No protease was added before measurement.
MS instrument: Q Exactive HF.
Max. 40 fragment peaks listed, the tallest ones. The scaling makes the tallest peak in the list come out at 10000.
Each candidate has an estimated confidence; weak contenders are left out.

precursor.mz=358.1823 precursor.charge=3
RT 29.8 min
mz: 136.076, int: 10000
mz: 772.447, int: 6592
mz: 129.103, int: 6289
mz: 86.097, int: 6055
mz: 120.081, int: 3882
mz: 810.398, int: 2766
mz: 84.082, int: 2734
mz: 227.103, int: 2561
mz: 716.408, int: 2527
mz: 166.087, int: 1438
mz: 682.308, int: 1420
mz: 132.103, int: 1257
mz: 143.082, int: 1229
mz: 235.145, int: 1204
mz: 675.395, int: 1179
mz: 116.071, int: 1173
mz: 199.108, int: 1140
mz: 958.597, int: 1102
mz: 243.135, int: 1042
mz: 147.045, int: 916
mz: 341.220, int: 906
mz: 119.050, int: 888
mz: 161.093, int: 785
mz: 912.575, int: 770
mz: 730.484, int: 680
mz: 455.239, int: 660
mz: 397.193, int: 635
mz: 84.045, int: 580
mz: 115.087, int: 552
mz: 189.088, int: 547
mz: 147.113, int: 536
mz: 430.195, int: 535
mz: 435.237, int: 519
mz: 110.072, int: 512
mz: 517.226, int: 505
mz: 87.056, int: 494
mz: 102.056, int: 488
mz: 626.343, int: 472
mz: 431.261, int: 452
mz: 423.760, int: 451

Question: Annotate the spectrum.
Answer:
mz,ion
166.087,y1 +F
682.308,y6
810.398,y7 +K
455.239,y8++ +V
397.193,y7-NH3++
235.145,a2
430.195,int DDKA
84.082,immonium K-NH3
120.081,immonium F
136.076,immonium Y

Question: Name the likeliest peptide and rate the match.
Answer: YVKDDKASF
Confidence: confident, 99%
Also possible: none found

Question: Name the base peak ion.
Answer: The peak at m/z 136.076 is the ion immonium Y, which here means the immonium ion of tyrosine.

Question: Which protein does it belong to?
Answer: E3 ubiquitin-protein ligase MYCBP2 (MYCBP2, O75592), residues 2127 to 2135.

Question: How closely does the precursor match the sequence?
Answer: Calc. m/z 358.1818, error +1.3 ppm.

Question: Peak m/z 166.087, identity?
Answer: m/z 166.087 is identified as y1, representing the last residue (F), charge 1+.